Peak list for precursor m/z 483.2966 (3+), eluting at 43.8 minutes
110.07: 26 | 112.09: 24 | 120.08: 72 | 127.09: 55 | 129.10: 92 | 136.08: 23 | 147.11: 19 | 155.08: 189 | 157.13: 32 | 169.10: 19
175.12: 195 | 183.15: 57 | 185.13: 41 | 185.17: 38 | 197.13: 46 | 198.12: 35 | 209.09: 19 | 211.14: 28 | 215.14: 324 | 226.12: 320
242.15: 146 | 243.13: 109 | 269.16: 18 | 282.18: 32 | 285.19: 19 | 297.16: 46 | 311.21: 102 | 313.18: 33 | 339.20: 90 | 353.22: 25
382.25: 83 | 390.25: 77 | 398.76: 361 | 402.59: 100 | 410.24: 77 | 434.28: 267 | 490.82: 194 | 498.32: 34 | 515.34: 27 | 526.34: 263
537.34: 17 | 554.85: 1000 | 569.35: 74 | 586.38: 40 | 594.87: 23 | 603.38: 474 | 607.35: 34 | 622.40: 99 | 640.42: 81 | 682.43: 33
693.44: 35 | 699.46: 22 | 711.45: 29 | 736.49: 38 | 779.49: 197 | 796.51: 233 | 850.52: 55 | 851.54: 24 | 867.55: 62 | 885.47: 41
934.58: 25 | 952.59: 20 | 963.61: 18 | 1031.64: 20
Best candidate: LEPGALAPLAALRR, very high
PTMs: none; Molecular formula: C65H114N20O17; Error: +0.6 ppm; Bonds covered: 10 of 13; Residues whose order the peaks leave open: L1-E2, A11-R13
Assigned peaks:
110.07: 26 unassigned | 112.09: 24 R-NH3 immonium | 120.08: 72 unassigned | 127.09: 55 int. PG-CO | 129.10: 92 unassigned | 136.08: 23 unassigned | 147.11: 19 unassigned | 155.08: 189 int. PG | 157.13: 32 int. AL-CO | 169.10: 19 int. AP
175.12: 195 y1 | 183.15: 57 int. PL-CO | 185.13: 41 int. AL | 185.17: 38 unassigned | 197.13: 46 unassigned | 198.12: 35 unassigned | 209.09: 19 unassigned | 211.14: 28 int. PL | 215.14: 324 a2 | 226.12: 320 int. PGA
242.15: 146 int. GAL | 243.13: 109 b2 | 269.16: 18 unassigned | 282.18: 32 int. LAP | 285.19: 19 unassigned | 297.16: 46 unassigned | 311.21: 102 unassigned | 313.18: 33 int. GALA | 339.20: 90 int. PGAL | 353.22: 25 int. ALAP
382.25: 83 unassigned | 390.25: 77 y7-NH3 2+ | 398.76: 361 y7 2+ | 402.59: 100 y12 3+ | 410.24: 77 int. PGALA | 434.28: 267 y8 2+ | 490.82: 194 y9 2+ | 498.32: 34 y4-NH3 | 515.34: 27 y4 | 526.34: 263 y10 2+
537.34: 17 unassigned | 554.85: 1000 y11 2+ | 569.35: 74 y5-NH3 | 586.38: 40 y5 | 594.87: 23 y12-NH3 2+ | 603.38: 474 y12 2+ | 607.35: 34 unassigned | 622.40: 99 int. PLAALR | 640.42: 81 unassigned | 682.43: 33 y6-NH3
693.44: 35 unassigned | 699.46: 22 y6 | 711.45: 29 unassigned | 736.49: 38 unassigned | 779.49: 197 y7-NH3 | 796.51: 233 y7 | 850.52: 55 y8-NH3 | 851.54: 24 unassigned | 867.55: 62 y8 | 885.47: 41 unassigned
934.58: 25 unassigned | 952.59: 20 unassigned | 963.61: 18 y9-NH3 | 1031.64: 20 unassigned

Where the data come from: Sample conditions: run type: standard. Note that fragmentation was by HCD. Source: synthetic peptides.